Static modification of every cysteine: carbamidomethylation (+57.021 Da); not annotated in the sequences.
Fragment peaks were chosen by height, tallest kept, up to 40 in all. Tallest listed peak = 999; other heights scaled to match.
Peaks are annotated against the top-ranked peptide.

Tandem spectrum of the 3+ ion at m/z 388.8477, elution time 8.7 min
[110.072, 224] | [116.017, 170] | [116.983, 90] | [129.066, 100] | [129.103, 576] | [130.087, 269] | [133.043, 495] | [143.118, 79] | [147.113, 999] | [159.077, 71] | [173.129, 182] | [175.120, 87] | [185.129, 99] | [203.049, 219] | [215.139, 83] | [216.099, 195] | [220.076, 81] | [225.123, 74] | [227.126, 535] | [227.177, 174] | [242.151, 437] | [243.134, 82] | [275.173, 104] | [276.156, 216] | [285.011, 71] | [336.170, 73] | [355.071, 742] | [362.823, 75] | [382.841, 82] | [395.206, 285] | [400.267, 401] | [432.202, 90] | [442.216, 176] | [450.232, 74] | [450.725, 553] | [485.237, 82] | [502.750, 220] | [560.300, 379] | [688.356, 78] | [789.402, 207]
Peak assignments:
* 147.113 = y1 +K
* 400.267 = y3 +PR
* 560.300 = y4 +C
* 688.356 = y5 +Q
* 789.402 = y6 +T
* 395.206 = y6++
* 502.750 = y8++ +SQ
* 129.103 = y1-H2O
* 130.087 = y1-NH3
* 336.170 = y5-NH3++
* 450.232 = y7-H2O++
* 450.725 = y7-NH3++
* 133.043 = a1
* 220.076 = a2
* 382.841 = p-H2O+++
* 216.099 = int SQ
Candidates, best first:
1. CSQTQCPRK | near certain
PTMs: only the fixed ones
Molecular formula: C44H77N17O16S2
Calculated mass: 1163.5176 Da
Explained intensity: 54%
Cleavages seen: 6 of 8
Protein: Protein PML (PML, P29590)
Protein's organism: Homo sapiens
Neutral mass: 1163.521 Da
Order not fixed by the main ion series: S2-Q3, P7-R8

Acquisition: The biological material was derived from Homo sapiens. Sample details: material: colorectal tissue, microdissected cells (FFPE); clinical group: cancer. Digestion was done with trypsin. Which fragmentation method? HCD.